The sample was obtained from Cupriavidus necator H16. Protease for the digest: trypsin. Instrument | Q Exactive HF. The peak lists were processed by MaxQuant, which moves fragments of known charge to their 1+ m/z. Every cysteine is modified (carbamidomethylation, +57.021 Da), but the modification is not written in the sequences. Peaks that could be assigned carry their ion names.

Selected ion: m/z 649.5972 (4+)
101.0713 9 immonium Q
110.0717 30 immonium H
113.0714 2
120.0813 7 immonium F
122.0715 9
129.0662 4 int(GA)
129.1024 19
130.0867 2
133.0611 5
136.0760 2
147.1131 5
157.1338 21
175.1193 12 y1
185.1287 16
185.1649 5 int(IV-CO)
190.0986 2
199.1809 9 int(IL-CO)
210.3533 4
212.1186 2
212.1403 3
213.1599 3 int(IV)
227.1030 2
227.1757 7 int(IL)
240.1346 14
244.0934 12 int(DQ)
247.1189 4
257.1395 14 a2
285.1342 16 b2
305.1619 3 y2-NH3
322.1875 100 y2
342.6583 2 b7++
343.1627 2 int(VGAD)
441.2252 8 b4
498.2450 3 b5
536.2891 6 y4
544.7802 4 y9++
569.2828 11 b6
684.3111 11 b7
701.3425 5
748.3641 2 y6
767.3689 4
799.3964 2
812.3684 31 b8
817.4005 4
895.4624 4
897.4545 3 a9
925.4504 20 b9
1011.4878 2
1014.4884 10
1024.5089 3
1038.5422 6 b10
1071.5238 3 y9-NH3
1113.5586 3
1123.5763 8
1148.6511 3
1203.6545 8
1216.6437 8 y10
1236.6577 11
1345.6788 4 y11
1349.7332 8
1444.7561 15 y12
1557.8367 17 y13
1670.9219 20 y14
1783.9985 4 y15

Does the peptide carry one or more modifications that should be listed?
No modification to report.

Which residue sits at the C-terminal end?
R, that is, arginine.

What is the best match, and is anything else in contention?
HFGVGADQILIVEKPSRPDVDFR
Confidence in the match: 99%

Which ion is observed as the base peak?
m/z 322.1875: y2, the last 2 residues (FR), charge 1+.

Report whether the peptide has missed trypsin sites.
No site was missed.

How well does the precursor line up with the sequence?
Calculated m/z: 649.5974; error: -0.3 ppm.

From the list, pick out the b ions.
b2, b4, b5, b6, b7, b8, b9 and b10.